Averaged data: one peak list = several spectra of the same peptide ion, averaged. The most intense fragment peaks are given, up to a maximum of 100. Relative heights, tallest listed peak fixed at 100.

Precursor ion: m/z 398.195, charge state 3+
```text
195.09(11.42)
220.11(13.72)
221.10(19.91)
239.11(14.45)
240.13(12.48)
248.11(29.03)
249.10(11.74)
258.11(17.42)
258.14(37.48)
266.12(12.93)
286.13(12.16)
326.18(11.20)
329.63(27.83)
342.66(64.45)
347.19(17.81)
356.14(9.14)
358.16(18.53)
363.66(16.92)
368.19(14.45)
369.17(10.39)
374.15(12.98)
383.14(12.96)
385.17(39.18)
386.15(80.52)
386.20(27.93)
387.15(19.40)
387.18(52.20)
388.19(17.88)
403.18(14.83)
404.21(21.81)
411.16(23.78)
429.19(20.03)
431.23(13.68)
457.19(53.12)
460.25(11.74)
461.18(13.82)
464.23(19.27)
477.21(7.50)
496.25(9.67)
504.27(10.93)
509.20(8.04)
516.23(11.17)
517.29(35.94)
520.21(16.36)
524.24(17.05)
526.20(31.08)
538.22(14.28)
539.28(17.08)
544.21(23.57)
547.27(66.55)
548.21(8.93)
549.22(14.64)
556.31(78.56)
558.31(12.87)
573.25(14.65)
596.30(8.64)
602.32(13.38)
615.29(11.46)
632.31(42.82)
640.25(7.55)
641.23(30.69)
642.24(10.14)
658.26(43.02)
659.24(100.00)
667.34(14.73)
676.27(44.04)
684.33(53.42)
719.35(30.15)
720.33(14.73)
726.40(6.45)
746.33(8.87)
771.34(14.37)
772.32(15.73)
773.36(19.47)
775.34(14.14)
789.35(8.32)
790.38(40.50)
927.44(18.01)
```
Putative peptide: QHHASDLQEK (very strong, 99%)
PTMs: none; Molecular formula: C49H77N17O18; Explained intensity: 53%; Bonds covered: 6 of 9; Protein match: Eukaryotic translation initiation factor 3 subunit A (TIF3A1, Q9XHR2); Location: 725-734; Order taken from the database: Q1-H2, Q8-K10
Ion assignments: y3 (404.21); y4 (517.29); y5 (632.31); y6 (719.35); y7 (790.38); y8 (927.44); y8(2+) (464.23); b2 (266.12); b3 (403.18); b6 (676.27); b7 (789.35); y2-H2O (258.14); y3-H2O (386.20); y3-NH3 (387.18); y5-NH3 (615.29); y7-NH3 (773.36); y9-NH3(2+) (524.24); b2-H2O (248.11); b2-NH3 (249.10); b3-H2O (385.17); b3-NH3 (386.15); b4-NH3 (457.19); b5-NH3 (544.21); b6-H2O (658.26); b6-NH3 (659.24); b6-H2O(2+) (329.63); b7-H2O (771.34); b7-NH3 (772.32); internal QE (258.11); internal HASD (411.16); b3-NH3 isotope (387.15)

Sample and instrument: Sampled organism(s): Zea mays. Fragmentation used: CID.